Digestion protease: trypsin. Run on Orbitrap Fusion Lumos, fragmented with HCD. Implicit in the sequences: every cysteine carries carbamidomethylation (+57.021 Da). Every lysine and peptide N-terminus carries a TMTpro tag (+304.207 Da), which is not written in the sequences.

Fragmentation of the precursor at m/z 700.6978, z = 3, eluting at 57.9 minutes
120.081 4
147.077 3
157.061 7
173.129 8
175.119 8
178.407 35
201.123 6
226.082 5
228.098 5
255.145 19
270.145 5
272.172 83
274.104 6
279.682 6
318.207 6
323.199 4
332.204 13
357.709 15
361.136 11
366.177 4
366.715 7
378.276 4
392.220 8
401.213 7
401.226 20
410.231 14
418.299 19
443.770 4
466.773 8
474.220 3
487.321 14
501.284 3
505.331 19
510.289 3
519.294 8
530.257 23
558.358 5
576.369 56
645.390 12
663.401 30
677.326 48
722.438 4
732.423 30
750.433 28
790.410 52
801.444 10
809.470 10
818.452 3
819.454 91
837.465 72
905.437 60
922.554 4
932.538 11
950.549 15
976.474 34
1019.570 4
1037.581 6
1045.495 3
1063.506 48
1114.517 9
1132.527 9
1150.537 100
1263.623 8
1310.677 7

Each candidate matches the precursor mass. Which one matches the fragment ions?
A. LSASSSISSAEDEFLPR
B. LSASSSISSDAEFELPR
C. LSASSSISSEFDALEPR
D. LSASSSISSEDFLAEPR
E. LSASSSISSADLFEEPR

Option E.

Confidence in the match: 0.99
Assigned peaks: 175.119: y1 | 272.172: y2 | 401.213: y3 | 530.257: y4 | 677.326: y5 | 790.410: y6 | 905.437: y7 | 976.474: y8 | 1063.506: y9 | 1150.537: y10 | 1263.623: y11 | 418.299: b1 | 505.331: b2 | 576.369: b3 | 663.401: b4 | 750.433: b5 | 837.465: b6 | 950.549: b7 | 1037.581: b8 | 1310.677: b11 | 255.145: y2-NH3 | 1045.495: y9-H2O | 1132.527: y10-H2O | 487.321: b2-H2O | 558.358: b3-H2O | 645.390: b4-H2O | 732.423: b5-H2O | 819.454: b6-H2O | 932.538: b7-H2O | 1019.570: b8-H2O | 722.438: a5 | 809.470: a6 | 922.554: a7 | 173.129: internal-SI-CO | 201.123: internal-SI | 274.104: internal-SAD | 361.136: internal-SSAD | 120.081: imm F